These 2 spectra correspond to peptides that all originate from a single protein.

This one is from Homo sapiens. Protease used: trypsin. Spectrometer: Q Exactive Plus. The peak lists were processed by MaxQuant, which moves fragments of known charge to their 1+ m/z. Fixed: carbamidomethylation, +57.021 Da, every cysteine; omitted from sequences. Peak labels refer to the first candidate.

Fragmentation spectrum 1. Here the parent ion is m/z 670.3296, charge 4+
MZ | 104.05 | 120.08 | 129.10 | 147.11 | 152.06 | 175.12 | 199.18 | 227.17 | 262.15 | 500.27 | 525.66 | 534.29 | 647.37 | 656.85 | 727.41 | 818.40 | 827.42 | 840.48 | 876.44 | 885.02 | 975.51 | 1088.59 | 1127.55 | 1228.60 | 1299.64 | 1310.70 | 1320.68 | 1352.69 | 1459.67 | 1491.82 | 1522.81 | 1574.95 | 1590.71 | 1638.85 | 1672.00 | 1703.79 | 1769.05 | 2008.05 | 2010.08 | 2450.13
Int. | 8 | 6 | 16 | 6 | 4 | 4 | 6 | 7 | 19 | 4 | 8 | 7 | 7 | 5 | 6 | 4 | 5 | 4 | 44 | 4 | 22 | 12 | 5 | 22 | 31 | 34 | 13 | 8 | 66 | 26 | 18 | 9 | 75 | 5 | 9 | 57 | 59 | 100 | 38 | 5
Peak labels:
* 104.05 = imm M
* 120.08 = b2-NH3++
* 175.12 = y1
* 262.15 = y2
* 534.29 = b4
* 647.37 = b5
* 876.44 = b7
* 975.51 = b8
* 1088.59 = b9
* 1127.55 = y10
* 1228.60 = y11
* 1299.64 = y12
* 1459.67 = y13
* 1590.71 = y14
* 1703.79 = y15
Top candidate: RVFMLNDVLMCATVSSRPSHDSR
Conf.: 99%
Alternative assignments: none found

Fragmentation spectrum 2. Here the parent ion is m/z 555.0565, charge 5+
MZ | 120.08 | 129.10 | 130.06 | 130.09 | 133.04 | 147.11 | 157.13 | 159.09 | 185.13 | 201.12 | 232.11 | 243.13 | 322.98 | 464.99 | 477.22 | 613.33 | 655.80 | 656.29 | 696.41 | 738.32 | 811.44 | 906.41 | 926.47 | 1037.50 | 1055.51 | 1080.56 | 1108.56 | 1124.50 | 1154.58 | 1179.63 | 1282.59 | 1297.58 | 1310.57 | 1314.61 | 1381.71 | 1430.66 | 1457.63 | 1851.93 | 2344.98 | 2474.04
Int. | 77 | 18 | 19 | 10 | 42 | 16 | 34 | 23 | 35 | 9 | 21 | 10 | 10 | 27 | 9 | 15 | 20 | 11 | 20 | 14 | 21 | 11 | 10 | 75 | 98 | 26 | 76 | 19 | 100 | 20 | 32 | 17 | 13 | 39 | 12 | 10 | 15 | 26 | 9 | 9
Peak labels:
* 120.08 = imm F
* 129.10 = y1-H2O
* 130.09 = y1-NH3
* 133.04 = imm C(cam)
* 147.11 = y1
* 157.13 = a2
* 159.09 = imm W
* 185.13 = b2
* 243.13 = internal-LE
* 696.41 = y6
* 811.44 = y7
* 926.47 = y8
* 1037.50 = y9-H2O
* 1055.51 = y9
* 1124.50 = b10
* 1154.58 = y10
* 1282.59 = a11
* 1297.58 = y11-NH3
* 1310.57 = b11
* 1314.61 = y11
* 1457.63 = b12
* 2344.98 = y19
* 2474.04 = y20
Top candidate: LALEEENHMGWFCVEDDGNHIKK
Conf.: 99%
Alternative assignments: none found

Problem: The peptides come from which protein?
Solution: Rho guanine nucleotide exchange factor 10 (ARHGEF10, O15013).

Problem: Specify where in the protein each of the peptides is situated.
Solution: RVFMLNDVLMCATVSSRPSHDSR (665-687), LALEEENHMGWFCVEDDGNHIKK (852-874).

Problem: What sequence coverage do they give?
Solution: Sequence coverage is 3% (46 of 1369 residues).